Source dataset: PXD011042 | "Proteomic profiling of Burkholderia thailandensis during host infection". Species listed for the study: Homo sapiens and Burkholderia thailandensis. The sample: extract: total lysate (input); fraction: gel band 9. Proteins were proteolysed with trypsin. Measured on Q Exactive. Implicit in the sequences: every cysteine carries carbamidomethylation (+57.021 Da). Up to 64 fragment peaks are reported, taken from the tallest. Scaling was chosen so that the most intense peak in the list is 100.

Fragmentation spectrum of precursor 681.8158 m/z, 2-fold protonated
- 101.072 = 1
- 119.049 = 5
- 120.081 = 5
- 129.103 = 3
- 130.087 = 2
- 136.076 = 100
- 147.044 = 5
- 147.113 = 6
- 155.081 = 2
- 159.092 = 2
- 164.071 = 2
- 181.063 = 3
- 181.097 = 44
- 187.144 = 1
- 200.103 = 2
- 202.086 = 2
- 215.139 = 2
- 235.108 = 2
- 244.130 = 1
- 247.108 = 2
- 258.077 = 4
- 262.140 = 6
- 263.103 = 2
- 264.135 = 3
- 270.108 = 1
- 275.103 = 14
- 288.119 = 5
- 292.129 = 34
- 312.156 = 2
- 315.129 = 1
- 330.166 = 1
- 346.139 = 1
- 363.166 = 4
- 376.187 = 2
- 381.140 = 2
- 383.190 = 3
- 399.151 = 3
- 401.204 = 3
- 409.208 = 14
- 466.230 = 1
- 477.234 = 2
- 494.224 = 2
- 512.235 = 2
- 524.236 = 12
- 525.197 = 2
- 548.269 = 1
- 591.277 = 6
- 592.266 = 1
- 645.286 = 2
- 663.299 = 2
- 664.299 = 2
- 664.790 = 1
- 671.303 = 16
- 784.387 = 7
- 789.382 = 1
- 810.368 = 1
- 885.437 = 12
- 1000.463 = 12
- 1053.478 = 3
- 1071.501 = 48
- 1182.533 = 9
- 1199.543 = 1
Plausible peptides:
#1 YQADTLFDFDK: high
PTMs: none; Formula: C63H87N13O21; Calculated mass: 1361.6139 Da; Observed mass: 1361.617 Da; Peptide ends: one end was not made by the enzyme
Matched peaks: 101.072 imm Q, 120.081 imm F, 129.103 y1-H2O+, 130.087 y1-NH3+, 136.076 imm Y, 147.113 y1+, 187.144 TL-CO internal, 200.103 QA internal, 215.139 TL internal, 235.108 FD-CO internal, 244.130 y2-H2O+, 262.140 y2+, 263.103 FD internal, 264.135 a2+, 270.108 ADT-H2O internal, 275.103 b2-NH3+, 288.119 ADT internal, 292.129 b2+, 312.156 DTL-H2O internal, 315.129 QAD internal, 330.166 DTL internal, 346.139 b3-NH3+, 363.166 b3+, 376.187 LFD internal, 401.204 ADTL internal, 409.208 y3+, 477.234 DTLF internal, 524.236 y4+, 525.197 FDFD internal, 591.277 y10-H2O++, 671.303 y5+, 784.387 y6+, 885.437 y7+, 1000.463 y8+, 1071.501 y9+, 1182.533 y10-NH3+